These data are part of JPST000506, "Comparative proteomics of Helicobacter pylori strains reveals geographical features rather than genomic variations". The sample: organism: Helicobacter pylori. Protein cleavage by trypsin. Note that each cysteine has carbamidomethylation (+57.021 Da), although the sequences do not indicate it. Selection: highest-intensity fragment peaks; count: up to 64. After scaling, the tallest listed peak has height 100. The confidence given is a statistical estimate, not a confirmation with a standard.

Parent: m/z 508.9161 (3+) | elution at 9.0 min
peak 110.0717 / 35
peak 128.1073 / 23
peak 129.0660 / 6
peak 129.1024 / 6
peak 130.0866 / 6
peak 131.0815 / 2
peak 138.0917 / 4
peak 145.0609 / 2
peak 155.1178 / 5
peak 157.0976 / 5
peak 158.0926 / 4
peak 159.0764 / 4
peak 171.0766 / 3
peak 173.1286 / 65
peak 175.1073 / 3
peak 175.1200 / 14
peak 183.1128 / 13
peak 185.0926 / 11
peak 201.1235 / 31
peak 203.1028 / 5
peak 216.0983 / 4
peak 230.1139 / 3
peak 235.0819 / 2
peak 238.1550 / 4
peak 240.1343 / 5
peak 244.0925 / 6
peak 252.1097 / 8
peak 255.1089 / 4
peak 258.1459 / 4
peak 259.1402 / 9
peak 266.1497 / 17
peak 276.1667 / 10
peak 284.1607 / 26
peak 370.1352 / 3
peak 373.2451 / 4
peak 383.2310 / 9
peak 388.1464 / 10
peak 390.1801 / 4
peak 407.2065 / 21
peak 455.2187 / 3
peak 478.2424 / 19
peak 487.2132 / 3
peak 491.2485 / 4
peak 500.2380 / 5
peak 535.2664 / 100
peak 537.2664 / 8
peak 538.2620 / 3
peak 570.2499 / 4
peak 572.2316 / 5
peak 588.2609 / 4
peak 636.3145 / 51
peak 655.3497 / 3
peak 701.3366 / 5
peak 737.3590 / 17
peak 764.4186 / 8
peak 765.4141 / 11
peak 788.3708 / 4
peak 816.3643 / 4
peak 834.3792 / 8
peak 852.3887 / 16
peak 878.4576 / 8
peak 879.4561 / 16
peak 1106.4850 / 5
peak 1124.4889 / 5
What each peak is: y1 +R 175.1200, y2 +T 276.1667, y3 +M 407.2065, y4 +A 478.2424, y5 +G 535.2664, y6 +T 636.3145, y7 +T 737.3590, y8 +D 852.3887, y11 +GSQ 1124.4889, b2 +VT 201.1235, b8 788.3708, y1-17 158.0926, y2-17 259.1402, y3-17 390.1801, y8-18 834.3792, y11-18 1106.4850, b2-18 183.1128, b3-18 284.1607, b4-18 383.2310, b7-18 655.3497, a2 173.1286, GA internal 129.0660, VG-28 internal 129.1024, TG-28 internal 131.0815, GS internal 145.0609, VG internal 157.0976, TG internal 159.0764, TT-28 internal 175.1073, TT-18 internal 185.0926, TT internal 203.1028, SQ internal 216.0983, TGA internal 230.1139, TVG-18 internal 240.1343, QD internal 244.0925, TVG internal 258.1459, GSQD internal 388.1464
Hits:
* VTTVGSQDTTGAMTR	near certain, 99%
Formula: C60H105N19O25S
Calculated mass: 1523.7250 Da
Error: +1.0 ppm
Backbone bonds with an ion: 10 of 14
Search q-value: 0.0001
From protein: Aconitate hydratase B (acnB, P56418)
Position in protein: 399-413
Organism: Helicobacter pylori
Observed mass: 1523.726 Da
Order taken from the database: V1-T2, T3-V4, G5-Q7